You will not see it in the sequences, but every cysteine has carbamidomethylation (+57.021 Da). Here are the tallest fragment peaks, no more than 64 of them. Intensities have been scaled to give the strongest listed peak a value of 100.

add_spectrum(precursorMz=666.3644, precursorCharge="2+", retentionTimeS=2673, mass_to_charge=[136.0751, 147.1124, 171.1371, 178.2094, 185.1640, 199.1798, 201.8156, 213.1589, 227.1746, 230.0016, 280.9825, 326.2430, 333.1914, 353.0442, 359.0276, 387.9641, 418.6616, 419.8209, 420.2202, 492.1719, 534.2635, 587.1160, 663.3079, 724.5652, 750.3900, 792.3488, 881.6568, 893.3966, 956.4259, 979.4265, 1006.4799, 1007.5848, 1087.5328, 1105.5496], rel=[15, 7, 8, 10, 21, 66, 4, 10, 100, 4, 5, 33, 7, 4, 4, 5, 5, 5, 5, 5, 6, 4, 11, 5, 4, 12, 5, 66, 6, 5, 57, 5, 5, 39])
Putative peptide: LLVITEENSWK
Estimated confidence: near certain
Mods: none | Chemical formula: C61H98N14O19 | Calculated mass: 1330.7133 Da | Share of listed intensity explained: 81% | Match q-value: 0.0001 | Source protein: Pyridoxamine 5'-phosphate oxidase family protein (MSMEG_3863, A0QZ16) | Species: Mycolicibacterium smegmatis | Neutral mass: 1330.714 Da | Order not fixed by the main ion series: none
Explained peaks:
147.1124 y1
185.1640 int(LV-28)
199.1798 a2
213.1589 int(LV)
227.1746 b2
326.2430 b3
333.1914 y2
420.2202 y3
534.2635 y4
663.3079 y5
792.3488 y6
893.3966 y7
1006.4799 y8
1087.5328 y9-18
1105.5496 y9

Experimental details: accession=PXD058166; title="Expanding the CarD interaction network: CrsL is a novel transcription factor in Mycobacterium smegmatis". The material is from Mycolicibacterium smegmatis. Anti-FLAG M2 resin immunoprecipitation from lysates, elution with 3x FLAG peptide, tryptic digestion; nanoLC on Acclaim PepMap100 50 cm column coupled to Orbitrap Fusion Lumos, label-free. Sample details: material: cells; genotype: ApeB-FLAG; treatment: anhydrotetracycline induction; dose: 10 ng/mL anhydrotetracycline; time: stationary phase (24 h); medium: Middlebrook 7H9 with 0.2% glycerol and 0.05% Tween 80; extract: anti-FLAG immunoprecipitation eluate. The proteins had been digested by trypsin. These are HCD spectra acquired on Orbitrap Fusion Lumos.